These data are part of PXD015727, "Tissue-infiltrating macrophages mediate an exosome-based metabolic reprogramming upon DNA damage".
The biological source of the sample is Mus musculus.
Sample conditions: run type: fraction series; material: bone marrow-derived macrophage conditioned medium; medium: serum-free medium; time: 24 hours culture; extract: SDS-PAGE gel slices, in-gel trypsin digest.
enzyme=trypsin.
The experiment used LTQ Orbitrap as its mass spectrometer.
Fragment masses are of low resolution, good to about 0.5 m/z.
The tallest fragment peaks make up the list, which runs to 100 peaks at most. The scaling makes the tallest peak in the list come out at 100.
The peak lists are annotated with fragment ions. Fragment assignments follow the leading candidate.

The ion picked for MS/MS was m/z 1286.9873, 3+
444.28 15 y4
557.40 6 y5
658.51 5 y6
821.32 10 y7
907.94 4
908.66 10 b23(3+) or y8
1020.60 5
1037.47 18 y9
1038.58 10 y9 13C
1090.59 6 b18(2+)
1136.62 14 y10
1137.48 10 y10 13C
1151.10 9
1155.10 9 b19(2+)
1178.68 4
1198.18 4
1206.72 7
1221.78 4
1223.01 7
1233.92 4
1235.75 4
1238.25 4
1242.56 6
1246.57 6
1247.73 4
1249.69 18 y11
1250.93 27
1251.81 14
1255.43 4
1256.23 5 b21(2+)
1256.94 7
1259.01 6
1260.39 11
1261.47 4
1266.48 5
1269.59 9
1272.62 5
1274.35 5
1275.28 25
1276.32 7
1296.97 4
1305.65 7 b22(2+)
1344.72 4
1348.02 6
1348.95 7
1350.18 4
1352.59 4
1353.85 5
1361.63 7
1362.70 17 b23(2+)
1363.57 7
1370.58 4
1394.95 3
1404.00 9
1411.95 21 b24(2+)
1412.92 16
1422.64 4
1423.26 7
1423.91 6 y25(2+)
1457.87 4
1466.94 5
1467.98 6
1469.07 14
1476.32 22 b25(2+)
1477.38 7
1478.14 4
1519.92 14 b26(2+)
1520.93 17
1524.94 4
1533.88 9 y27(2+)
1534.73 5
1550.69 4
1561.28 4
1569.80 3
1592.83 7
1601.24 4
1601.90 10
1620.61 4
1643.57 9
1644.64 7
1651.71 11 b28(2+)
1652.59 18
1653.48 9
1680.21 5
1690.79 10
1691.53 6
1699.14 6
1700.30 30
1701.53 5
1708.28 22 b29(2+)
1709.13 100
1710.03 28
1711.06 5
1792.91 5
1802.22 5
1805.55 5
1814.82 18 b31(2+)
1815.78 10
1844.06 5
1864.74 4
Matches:
- EKLC(+57.02)YVGYNIEQEQKLALETTVLVESYTLPDGR | 0.90
Theoretical neutral mass: 3857.9397 Da
Matched intensity: 30%
Bond coverage: 14 of 32
Residues whose order the peaks leave open: E1-V6, G7-Y8, N9-L18, P30-D31, G32-R33